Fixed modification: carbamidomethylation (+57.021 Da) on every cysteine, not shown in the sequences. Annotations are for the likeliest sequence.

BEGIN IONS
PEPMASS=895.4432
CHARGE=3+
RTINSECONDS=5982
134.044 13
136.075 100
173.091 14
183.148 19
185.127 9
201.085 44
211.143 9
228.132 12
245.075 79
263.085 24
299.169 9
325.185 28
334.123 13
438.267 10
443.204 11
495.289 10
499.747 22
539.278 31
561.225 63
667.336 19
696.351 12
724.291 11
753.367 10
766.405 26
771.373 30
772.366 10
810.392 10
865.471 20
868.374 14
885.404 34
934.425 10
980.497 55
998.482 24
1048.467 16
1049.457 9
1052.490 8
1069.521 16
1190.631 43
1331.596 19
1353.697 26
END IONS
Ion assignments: y1 +D 134.044; y2 +E 263.085; y3 +A 334.123; y13 1331.596; b3 +VAG 228.132; b6 +GPL 495.289; b8 +GD 667.336; b9 +V 766.405; b10 +V 865.471; b11 +D 980.497; b13 +PI 1190.631; b14 +Y 1353.697; y2-18 245.075; y7-18 753.367; int(AE-28) 173.091; int(PL-28) 183.148; int(LA) 185.127; int(AE) 201.085; int(PL) 211.143; int(NLA) 299.169; int(PLN) 325.185; int(PLNL) 438.267; int(PGGSFD) 561.225; Y immonium 136.075
Assignment: VAGGPLGDVVDPIYPGGSFDPLNLAED - 0.90
Mods: none | Chemical formula: C121H182N28O41 | Calculated monoisotopic mass: 2683.3017 Da | Precursor error: +2.2 ppm | Matched intensity: 72% | Specificity: one end was not made by the enzyme | Residues whose order the peaks leave open: V1-G3, G4-L6, G7-D8, P12-I13, P15-L24

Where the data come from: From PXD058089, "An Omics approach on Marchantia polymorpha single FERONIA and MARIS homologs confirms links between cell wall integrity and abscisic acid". Sample organism: Marchantia polymorpha. The sample: run type: fraction series; material: thallus with rhizoids; pooled conditions: Tak-1, Tak-2, Mpfer-1, Mpmri-1; extract: strong cation exchange fractionation; fraction: SCX fraction 5. The protease used was trypsin. How were the spectra acquired? On Q Exactive Plus, using HCD.